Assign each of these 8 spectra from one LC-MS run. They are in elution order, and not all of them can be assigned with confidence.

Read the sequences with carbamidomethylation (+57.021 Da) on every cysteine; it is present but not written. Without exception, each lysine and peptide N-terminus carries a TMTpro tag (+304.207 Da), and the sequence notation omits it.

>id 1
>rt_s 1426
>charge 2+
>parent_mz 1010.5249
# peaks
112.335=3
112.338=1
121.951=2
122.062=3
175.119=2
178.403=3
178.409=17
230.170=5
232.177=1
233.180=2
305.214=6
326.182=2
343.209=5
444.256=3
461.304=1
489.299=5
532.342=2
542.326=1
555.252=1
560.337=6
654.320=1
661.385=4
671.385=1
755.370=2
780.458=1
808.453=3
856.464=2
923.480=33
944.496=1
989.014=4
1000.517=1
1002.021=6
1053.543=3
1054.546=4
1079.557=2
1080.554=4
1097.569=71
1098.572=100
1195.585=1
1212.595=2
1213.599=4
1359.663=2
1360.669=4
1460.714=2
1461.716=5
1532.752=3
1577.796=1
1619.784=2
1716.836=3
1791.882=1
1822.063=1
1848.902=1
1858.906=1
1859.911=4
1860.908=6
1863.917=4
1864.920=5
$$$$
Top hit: PSATFDPGSGQQVTPAR (99%)
Precursor error: +0.3 ppm
Bond coverage: 11 of 16
Neutral mass: 2019.035 Da
Fragment matches:
1097.57 y11
923.48 b6
1002.02 p-NH3++
560.34 b3
305.21 whole tag
343.21 y3
489.30 b2
661.39 b4
808.45 b5
444.26 y4
175.12 y1
326.18 y3-NH3
1212.60 y12
1079.56 y11-H2O
532.34 a3
1460.71 y14
856.46 y8
1359.66 y13
461.30 a2
780.46 a5
555.25 internal PGSGQQ
1000.52 y10
671.39 y6
542.33 b3-H2O

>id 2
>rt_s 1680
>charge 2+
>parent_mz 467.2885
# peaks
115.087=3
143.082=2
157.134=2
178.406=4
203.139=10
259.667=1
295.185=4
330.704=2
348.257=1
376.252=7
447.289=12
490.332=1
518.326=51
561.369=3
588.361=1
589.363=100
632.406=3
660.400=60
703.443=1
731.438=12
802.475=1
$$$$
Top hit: AAAAAAAL (98%)
Precursor error: +0.9 ppm
Bond coverage: 7 of 7
Neutral mass: 932.562 Da
Fragment matches:
589.36 b4
660.40 b5
518.33 b3
731.44 b6
447.29 b2
203.14 y2
376.25 b1
115.09 internal AA-CO
632.41 a5
561.37 a4
143.08 internal AA
490.33 a3
348.26 a1
802.48 b7
703.44 a6

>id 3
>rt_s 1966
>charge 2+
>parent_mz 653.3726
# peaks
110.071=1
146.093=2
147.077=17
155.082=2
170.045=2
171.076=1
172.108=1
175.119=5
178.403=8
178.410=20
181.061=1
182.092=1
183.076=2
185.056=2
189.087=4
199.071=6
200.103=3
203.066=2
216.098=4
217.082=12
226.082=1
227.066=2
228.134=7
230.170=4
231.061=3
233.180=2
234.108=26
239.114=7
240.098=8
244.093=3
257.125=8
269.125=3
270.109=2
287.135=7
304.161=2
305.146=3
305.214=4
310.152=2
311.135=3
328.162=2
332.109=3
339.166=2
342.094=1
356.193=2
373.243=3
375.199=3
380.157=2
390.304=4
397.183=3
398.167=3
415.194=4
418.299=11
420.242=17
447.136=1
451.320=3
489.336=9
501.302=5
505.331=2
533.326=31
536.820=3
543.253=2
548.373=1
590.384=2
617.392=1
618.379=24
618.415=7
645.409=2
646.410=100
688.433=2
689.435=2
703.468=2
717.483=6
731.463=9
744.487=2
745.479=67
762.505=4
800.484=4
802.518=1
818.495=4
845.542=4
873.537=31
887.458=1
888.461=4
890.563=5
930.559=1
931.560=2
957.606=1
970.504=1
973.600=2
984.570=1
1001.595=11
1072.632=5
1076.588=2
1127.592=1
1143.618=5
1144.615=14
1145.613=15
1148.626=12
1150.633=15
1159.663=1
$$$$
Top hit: DLLVQQASQ (99%)
Precursor error: +3.5 ppm
Bond coverage: 8 of 8
Neutral mass: 1304.731 Da
Fragment matches:
646.41 b3
745.48 b4
533.33 b2
873.54 b5
234.11 y2
147.08 y1
420.24 b1
217.08 y2-NH3
1001.60 b6
257.13 internal QQ
287.14 y3-H2O
228.13 internal VQ
618.42 a3
717.48 a4
1072.63 b7
305.21 whole tag
216.10 y2-H2O
415.19 y4-H2O
845.54 a5
305.15 y3
200.10 internal QA
505.33 a2
973.60 a6
543.25 y5-H2O
356.19 internal VQQ
328.16 internal QQA
172.11 internal QA-CO
984.57 b6-NH3
1159.66 b8

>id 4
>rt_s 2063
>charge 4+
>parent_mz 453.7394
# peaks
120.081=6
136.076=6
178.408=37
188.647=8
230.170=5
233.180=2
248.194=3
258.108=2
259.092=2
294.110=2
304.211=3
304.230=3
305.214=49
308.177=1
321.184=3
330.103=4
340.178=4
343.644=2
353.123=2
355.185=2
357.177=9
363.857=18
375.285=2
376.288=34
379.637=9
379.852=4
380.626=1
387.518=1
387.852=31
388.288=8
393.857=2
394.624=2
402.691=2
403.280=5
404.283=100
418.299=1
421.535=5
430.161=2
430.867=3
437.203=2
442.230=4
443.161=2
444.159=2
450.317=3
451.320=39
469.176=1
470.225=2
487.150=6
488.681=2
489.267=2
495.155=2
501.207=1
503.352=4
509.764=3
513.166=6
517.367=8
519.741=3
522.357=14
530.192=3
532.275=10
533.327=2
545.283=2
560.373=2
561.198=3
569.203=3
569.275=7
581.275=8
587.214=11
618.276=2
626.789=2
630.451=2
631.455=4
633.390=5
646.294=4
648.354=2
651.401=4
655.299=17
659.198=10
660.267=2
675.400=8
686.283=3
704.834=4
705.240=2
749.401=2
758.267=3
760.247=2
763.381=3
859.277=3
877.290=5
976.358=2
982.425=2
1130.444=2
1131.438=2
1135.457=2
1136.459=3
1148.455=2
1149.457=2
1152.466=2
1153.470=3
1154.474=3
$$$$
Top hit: VVGDVAYDEAK + a calcium ion in place of two protons (+37.947 Da) (site open) (90%)
Neutral mass: 1810.928 Da
Fragment matches:
404.28 b1
305.21 whole tag
451.32 y1
376.29 a1
655.30 y9++
522.36 y2
675.40 b4
569.28 y7++
136.08 immonium Y
487.15 internal VAYD[+37.9469]
633.39 y3-H2O
651.40 y3
646.29 y9-H2O++
503.35 b2
704.83 y10++
519.74 y6++
402.69 y4++
618.28 y8-NH3++
560.37 b3
626.79 y8++

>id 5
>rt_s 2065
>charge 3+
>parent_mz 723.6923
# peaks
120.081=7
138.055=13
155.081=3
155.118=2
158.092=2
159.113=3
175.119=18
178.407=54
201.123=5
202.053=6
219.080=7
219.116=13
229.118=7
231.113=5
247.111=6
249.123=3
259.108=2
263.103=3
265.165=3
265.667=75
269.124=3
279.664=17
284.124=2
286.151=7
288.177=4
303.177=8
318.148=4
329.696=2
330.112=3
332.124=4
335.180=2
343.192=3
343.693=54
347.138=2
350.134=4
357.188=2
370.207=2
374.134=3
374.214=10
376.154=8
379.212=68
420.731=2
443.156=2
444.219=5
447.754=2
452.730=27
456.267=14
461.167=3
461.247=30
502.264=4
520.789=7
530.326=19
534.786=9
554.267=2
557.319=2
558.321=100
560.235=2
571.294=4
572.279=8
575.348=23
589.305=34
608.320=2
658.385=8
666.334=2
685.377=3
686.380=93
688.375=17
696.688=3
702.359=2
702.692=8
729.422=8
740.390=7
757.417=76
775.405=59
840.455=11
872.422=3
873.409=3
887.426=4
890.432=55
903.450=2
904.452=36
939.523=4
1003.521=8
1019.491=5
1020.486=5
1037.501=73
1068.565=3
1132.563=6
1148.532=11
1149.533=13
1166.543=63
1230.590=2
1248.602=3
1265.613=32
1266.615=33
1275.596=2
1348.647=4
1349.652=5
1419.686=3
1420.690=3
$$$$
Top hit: N[-17.0265]GVQAM[+15.9949]VEFDSVQSAQR (65%) or NGVQ[-17.0265]AM[+15.9949]VEFDSVQSAQR (5%) or none of these (30%)
The doubt is over which residue is modified.
Neutral mass: 2168.055 Da
Fragment matches for the leading candidate:
558.32 b3
686.38 b4
757.42 b5
1037.50 y9
1166.54 y10
775.41 y7
890.43 y8
904.45 b6
589.31 y5
1266.62 y11 iso1
1265.61 y11
461.25 y4
530.33 a3
175.12 y1
688.38 y6
1149.53 y10-H2O iso1
219.12 internal M[+15.9949]V-CO
840.46 b6-CH4SO
1148.53 y10-H2O
374.21 y3
658.39 a4
303.18 y2
572.28 y5-NH3
376.15 internal M[+15.9949]VE
1003.52 b7
729.42 a5
229.12 internal VE
120.08 immonium F
286.15 y2-NH3
219.08 internal AM[+15.9949]
740.39 b5-NH3
1132.56 b8
247.11 internal M[+15.9949]V
444.22 y4-NH3
1020.49 y9-H2O iso1
201.12 internal VE-CO
1019.49 y9-H2O
1349.65 y12-CH4SO iso1
1348.65 y12-CH4SO
318.15 internal AM[+15.9949]V
571.29 y5-H2O
350.13 internal FDS
332.12 internal FDS-H2O
939.52 b7-CH4SO
887.43 b6-NH3
872.42 y8-H2O
1068.57 b8-CH4SO
263.10 internal FD
873.41 y8-NH3
1420.69 y13-CH4SO iso1
1419.69 y13-CH4SO
347.14 internal QAM[+15.9949]
357.19 y3-NH3
158.09 y1-NH3
702.36 p-CH4SO+++

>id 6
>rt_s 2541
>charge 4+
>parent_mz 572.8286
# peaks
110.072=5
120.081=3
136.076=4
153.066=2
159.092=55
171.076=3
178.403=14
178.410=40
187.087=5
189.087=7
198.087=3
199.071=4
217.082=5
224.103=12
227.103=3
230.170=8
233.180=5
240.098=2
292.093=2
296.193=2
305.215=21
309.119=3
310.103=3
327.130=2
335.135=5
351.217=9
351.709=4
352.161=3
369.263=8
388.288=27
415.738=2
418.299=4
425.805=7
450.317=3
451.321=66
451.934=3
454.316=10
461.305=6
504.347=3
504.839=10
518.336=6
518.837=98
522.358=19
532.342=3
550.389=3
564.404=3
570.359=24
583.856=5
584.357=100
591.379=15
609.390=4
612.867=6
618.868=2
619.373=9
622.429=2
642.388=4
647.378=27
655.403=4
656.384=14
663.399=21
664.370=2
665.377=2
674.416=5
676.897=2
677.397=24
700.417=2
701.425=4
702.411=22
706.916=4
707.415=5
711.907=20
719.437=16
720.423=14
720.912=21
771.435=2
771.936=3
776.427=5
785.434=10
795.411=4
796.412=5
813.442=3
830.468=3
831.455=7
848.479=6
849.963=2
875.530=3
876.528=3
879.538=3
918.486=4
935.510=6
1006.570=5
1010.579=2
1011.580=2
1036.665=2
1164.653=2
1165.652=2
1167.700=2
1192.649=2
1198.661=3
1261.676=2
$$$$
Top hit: KLGEMWSEQS[-18.0106]AK (90%)
Precursor error: +1.6 ppm
Bond coverage: 11 of 11
Neutral mass: 2287.285 Da
Fragment matches:
584.36 b5++
518.84 b4++
451.32 y1
159.09 immonium W
677.40 b6++
702.41 y4-NH3
305.22 whole tag
720.91 b7++
711.91 b7-H2O++
522.36 y2
719.44 y4
591.38 y3
454.32 b3++
785.43 b8++
351.22 y4-H2O++
369.26 b1++
189.09 internal SE-CO
425.81 b2++
831.46 y5-NH3
935.51 y6
848.48 y5
217.08 internal SE
776.43 b8-H2O++
701.43 y4-H2O
199.07 internal SE-H2O
351.71 y4-NH3++
918.49 y6-NH3
504.35 y2-H2O
198.09 internal QS[-18.0106]
830.47 y5-H2O
309.12 internal EQS[-18.0106]-H2O
327.13 internal EQS[-18.0106]
1036.67 b4
1167.70 b5
415.74 y5-H2O++
296.19 y3++

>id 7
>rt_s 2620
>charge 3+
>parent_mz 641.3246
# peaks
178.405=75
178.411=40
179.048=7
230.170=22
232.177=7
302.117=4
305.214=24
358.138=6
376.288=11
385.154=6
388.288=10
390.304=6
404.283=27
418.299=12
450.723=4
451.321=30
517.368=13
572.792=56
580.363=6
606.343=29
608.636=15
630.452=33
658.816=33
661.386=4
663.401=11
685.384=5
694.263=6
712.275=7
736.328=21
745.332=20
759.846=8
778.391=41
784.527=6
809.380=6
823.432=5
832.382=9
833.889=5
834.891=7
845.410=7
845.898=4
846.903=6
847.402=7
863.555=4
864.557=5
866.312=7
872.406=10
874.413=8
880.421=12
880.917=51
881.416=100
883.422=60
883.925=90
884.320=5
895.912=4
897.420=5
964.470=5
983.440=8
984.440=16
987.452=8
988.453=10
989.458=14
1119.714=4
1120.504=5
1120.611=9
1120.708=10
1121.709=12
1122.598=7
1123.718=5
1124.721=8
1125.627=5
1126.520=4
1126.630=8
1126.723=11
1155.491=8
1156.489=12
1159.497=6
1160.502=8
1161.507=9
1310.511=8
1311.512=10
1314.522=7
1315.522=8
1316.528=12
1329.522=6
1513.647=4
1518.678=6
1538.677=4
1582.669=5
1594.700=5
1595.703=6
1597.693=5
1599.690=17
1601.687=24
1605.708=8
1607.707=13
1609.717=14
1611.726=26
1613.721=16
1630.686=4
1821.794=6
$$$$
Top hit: VSDGDWICPDK with a sodium ion in place of a proton (+21.982 Da); the site is not settled (90%)
Neutral mass: 1920.952 Da
Fragment matches:
572.79 y6++
778.39 b5
658.82 y8++
451.32 y1
606.34 b3
404.28 b1
305.21 whole tag
376.29 a1
759.85 y10++
845.41 y4
1518.68 y10
685.38 y3
964.47 b6

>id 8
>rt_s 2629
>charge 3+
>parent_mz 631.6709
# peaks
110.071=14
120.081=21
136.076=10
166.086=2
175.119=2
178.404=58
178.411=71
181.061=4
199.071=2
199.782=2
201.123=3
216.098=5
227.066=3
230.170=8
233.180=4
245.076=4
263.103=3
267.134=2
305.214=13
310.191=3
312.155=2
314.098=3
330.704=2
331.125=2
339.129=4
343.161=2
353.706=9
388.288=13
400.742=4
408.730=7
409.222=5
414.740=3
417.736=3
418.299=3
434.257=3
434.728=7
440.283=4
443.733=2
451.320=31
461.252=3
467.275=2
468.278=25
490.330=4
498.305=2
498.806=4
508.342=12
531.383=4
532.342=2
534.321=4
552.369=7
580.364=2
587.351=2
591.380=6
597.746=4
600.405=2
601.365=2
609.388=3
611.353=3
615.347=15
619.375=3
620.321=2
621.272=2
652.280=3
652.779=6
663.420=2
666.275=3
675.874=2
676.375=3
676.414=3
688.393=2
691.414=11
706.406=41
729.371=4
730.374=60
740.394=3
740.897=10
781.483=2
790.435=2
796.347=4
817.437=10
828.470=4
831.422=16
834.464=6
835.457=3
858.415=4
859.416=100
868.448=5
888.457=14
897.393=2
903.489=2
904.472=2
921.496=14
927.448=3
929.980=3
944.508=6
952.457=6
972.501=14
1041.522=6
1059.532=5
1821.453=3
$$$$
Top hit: YFDEISQD[-18.0106]TGK (65%) or YFDEISQDT[-18.0106]GK (25%)
The doubt is over which residue is modified.
Neutral mass: 1891.991 Da
Fragment matches for the leading candidate:
859.42 b4
730.37 b3
706.41 y4
451.32 y1
468.28 b1
120.08 immonium F
831.42 a4
615.35 b2
921.50 y6
972.50 b5
305.21 whole tag
508.34 y2
136.08 immonium Y
817.44 y5-NH3
353.71 y4++
408.73 y5-H2O++
1041.52 b6-H2O
591.38 y3-H2O
834.46 y5
944.51 a5
1059.53 b6
409.22 y5-NH3++
216.10 internal SQ
245.08 internal DE
440.28 a1
181.06 internal D[-18.0106]T-H2O
490.33 y2-H2O
263.10 internal FD
227.07 internal DE-H2O
609.39 y3
461.25 y6++
201.12 internal IS
417.74 y5++
587.35 a2
903.49 y6-H2O
199.07 internal D[-18.0106]T
688.39 y4-H2O
904.47 y6-NH3

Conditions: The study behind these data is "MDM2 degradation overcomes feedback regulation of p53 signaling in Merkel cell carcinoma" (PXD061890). Sample from Homo sapiens. Protease used: trypsin. The instrument in this experiment was Orbitrap Fusion Lumos; ions were fragmented by HCD.